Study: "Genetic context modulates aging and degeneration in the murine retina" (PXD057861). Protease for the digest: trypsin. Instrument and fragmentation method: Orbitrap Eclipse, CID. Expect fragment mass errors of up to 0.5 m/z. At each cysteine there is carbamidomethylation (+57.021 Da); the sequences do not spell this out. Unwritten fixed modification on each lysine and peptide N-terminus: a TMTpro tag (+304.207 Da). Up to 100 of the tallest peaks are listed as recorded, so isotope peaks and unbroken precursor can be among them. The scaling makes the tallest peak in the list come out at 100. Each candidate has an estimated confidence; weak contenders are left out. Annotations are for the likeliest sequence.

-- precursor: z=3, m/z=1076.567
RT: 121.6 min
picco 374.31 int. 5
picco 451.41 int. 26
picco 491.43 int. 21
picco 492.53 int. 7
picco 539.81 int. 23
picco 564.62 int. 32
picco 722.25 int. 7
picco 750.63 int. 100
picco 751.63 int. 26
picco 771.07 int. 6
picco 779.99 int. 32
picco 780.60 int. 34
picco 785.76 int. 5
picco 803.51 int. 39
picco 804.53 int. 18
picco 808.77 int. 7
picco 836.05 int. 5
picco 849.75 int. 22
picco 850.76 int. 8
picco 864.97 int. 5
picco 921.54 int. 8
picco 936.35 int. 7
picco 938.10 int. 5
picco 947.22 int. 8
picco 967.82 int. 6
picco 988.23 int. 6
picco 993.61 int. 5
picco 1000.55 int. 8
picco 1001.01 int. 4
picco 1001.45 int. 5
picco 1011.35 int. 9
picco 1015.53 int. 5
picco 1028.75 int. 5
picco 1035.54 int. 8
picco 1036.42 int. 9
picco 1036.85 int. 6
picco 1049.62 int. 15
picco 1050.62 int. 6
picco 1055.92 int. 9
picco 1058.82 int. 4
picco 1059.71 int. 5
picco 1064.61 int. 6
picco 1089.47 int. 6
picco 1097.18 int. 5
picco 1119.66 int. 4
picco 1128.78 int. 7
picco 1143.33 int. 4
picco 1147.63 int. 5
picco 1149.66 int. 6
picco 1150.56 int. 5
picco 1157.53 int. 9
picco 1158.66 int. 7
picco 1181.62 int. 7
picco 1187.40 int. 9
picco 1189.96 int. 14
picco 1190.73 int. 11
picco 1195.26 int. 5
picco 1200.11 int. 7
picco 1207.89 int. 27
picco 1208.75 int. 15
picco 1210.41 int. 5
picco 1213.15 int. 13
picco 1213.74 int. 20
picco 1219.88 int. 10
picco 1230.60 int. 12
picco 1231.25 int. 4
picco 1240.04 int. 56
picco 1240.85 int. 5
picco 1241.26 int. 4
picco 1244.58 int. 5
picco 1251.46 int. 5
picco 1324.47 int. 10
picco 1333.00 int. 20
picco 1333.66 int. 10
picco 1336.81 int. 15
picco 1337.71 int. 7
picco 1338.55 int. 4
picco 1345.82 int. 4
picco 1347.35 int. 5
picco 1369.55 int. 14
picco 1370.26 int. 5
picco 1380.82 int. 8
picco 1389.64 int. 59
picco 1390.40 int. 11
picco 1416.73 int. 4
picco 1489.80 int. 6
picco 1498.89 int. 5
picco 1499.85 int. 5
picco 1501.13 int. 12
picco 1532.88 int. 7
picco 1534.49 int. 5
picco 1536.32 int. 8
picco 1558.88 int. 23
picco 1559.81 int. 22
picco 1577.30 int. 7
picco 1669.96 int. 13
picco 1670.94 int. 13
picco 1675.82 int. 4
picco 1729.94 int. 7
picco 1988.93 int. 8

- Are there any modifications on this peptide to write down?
  Modifications to report: none.

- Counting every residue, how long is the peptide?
  A total of 23 residues.

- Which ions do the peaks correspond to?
  451.41: y1
564.62: y2
750.63: y3
849.75: y4
1207.89: y7
1336.81: y8
1669.96: y11
1036.42: y15^2
1213.15: y18^2
1369.55: y21^2
491.43: b2
803.51: b5
1028.75: b7
1345.82: b10
1558.88: b12
779.99: b12^2
864.97: b14^2
1011.35: b16^2
1097.18: b18^2
1240.04: b20^2
1333.00: b21^2
1389.64: b22^2
771.07: b12-H2O^2
1230.60: b20-H2O^2
492.53: b2 isotope
751.63: y3 isotope
804.53: b5 isotope
850.76: y4 isotope
1208.75: y7 isotope
1337.71: y8 isotope
1559.81: b12 isotope
1670.94: y11 isotope

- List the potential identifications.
  SVPSQPQESTNVGLYEGDWVWLK [0.99]

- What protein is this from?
  Retinal guanylyl cyclase 1 (Gucy2e, P52785), residues 544 to 566.

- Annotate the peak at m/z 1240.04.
  Assignment for m/z 1240.04: b20^2, i.e. the first 20 residues (SVPSQPQESTNVGLYEGDWV), charge 2+.